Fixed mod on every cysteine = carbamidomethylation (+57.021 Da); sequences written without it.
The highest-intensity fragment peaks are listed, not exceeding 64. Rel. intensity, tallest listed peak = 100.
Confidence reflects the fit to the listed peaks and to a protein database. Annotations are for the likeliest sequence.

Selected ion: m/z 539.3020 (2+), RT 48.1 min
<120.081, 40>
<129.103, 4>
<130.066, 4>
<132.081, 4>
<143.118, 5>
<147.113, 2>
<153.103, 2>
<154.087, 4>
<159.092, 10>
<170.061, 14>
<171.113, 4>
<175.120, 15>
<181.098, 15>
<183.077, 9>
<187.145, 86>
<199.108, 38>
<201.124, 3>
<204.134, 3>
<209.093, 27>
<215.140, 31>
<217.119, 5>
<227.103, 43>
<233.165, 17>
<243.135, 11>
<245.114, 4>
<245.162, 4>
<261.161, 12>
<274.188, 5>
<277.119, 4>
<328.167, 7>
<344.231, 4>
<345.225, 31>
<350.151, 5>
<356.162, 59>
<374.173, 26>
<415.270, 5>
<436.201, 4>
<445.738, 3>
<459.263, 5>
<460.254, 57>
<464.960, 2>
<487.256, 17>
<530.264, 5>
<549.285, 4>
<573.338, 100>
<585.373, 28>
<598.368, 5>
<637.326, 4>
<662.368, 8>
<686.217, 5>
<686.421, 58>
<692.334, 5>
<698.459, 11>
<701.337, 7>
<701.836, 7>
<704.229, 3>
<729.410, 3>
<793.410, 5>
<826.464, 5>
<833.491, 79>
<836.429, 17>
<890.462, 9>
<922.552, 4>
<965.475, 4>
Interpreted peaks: 175.12: y1, 274.19: y2, 345.23: y3, 460.25: y4, 573.34: y5, 686.42: y6, 833.49: y7, 245.11: b2, 459.26: y8-NH3^2, 227.10: b2-H2O, 374.17: b3-H2O, 487.26: b4-H2O, 217.12: a2, 143.12: internal AV-CO, 171.11: internal AV, 233.17: internal FL-CO, 261.16: internal FL, 120.08: immonium F
Proposed sequence: (+42.01)-TTFLLDAVR (0.99)
Calculated mass: 1076.5866 Da; Mass error: +2.6 ppm; Share of listed intensity explained: 51%; Backbone bonds with an ion: 7 of 8; Species: Homo sapiens; Precursor neutral mass: 1076.589 Da; Order not fixed by the main ion series: T1-T2

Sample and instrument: Organism(s): Homo sapiens. Cleaved with trypsin. Precursors were fragmented using HCD.